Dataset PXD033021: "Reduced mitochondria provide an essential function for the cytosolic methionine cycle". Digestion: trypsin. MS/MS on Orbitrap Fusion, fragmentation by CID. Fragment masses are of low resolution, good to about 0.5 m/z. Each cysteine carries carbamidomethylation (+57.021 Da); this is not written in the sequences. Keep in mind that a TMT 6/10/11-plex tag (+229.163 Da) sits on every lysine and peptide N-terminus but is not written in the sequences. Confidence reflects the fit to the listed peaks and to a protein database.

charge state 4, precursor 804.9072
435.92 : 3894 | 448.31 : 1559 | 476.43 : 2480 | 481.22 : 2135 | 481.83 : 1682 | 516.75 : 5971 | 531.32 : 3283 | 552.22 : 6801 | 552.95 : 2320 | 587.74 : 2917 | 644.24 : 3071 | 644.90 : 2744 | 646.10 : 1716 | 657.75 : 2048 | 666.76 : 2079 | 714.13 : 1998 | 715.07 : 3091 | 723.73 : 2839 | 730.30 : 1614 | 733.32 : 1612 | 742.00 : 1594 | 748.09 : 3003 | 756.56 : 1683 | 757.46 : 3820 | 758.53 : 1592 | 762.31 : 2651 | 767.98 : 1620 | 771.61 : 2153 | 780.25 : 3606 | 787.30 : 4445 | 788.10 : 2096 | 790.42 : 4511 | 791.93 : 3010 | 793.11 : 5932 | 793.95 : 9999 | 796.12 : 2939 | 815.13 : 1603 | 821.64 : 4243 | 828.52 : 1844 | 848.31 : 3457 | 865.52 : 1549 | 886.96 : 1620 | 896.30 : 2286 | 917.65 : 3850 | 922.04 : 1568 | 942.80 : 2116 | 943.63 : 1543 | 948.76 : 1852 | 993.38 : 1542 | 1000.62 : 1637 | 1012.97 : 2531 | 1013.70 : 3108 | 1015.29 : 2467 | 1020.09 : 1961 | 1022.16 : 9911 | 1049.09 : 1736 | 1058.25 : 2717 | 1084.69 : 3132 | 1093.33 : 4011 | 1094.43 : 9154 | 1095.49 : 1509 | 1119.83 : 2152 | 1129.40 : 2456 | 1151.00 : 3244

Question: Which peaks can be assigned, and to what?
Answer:
448.31,a2
476.43,b2
531.32,y4
644.24,y5
757.46,y6
758.53,y6 13C
790.42,y22+++
848.31,b5
917.65,y7
993.38,y17++
1022.16,y18++
1093.33,y20++
1094.43,b19++
1151.00,b20++

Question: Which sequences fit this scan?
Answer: {"FVPDCLAAAGTIESMHAGEICLLENLR": "99%"}

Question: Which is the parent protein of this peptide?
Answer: Phosphoglycerate kinase (PGK, A0SNX2), residues 92 to 118.